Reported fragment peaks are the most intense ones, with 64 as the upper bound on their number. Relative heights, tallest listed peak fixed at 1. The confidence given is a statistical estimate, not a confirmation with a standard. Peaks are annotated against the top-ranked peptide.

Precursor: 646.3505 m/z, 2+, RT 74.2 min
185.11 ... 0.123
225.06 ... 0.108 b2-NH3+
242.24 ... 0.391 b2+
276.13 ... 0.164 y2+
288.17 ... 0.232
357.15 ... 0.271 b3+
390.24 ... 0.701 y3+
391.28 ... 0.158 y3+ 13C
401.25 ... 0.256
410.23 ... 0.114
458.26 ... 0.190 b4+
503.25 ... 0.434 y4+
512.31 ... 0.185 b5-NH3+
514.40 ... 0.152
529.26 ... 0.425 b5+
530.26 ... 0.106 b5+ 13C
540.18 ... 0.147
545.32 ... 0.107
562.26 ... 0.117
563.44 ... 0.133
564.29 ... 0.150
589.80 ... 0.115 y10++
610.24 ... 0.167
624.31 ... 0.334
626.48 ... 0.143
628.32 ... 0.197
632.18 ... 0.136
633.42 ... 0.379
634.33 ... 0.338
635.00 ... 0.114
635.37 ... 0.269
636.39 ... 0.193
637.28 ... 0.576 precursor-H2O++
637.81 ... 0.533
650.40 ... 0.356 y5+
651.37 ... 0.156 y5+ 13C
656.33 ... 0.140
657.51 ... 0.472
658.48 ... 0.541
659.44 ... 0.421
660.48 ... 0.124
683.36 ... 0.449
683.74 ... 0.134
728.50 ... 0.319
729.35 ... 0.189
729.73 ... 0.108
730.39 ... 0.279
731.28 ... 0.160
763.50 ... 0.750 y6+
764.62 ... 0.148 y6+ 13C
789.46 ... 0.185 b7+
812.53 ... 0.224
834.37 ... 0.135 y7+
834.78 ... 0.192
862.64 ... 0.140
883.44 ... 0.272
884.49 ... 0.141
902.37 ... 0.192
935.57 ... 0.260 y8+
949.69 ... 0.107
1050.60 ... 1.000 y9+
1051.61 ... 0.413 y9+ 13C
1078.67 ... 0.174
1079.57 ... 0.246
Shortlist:
#1 IQDTAIFINTR - high
Monoisotopic mass: 1290.6932 Da | Mass error: -5.2 ppm | Share of listed intensity explained: 44% | From protein: Uncharacterized protein (AB1Y20_012737, A0AB34ILH2) | Residues: 517-527

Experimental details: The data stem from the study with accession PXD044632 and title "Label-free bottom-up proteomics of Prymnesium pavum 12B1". organism=Prymnesium parvum. Experimental condition: strain: 12B1; material: lyophilized cell pellet; extract: tryptic peptides (urea/SDS lysate). Enzymatic digestion was performed using trypsin. Measured on Orbitrap Fusion (CID). Expect fragment mass errors of up to 0.5 m/z.